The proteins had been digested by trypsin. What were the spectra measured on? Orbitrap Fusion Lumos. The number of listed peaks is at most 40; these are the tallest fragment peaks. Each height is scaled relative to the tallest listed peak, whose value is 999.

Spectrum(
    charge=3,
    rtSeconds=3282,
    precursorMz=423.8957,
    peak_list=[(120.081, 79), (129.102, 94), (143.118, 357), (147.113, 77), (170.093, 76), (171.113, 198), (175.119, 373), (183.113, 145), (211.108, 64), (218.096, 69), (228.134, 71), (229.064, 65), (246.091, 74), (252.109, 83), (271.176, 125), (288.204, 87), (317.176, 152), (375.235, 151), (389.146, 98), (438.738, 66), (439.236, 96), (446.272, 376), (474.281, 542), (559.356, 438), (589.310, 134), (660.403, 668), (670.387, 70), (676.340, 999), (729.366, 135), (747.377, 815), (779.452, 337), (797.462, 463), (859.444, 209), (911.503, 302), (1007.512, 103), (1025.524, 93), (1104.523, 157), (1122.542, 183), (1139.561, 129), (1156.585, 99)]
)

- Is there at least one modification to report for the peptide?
  The answer is no.

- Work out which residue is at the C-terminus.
  R = arginine.

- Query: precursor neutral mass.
  By the relation M = (m/z − 1.00728) × 3, M is 1268.665 Da.

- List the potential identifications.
  - LNMNHTLASIR (firm)

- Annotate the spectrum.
  * 175.119 = y1+
* 211.108 = b2-NH3+
* 218.096 = NM-CO internal
* 228.134 = b2+
* 246.091 = NM internal
* 252.109 = NH internal
* 271.176 = y2-NH3+
* 288.204 = y2+
* 375.235 = y3+
* 446.272 = y4+
* 559.356 = y5+
* 660.403 = y6+
* 779.452 = y7-H2O+
* 797.462 = y7+
* 911.503 = y8+
* 1025.524 = y9-NH3+
* 1139.561 = y10-NH3+
* 1156.585 = y10+
Probable second peptide in the scan: VASDWIR/2 at m/z 423.73, with b2+ 171.113, y3+ 474.281, y4+ 589.310, y5+ 676.340, y6+ 747.377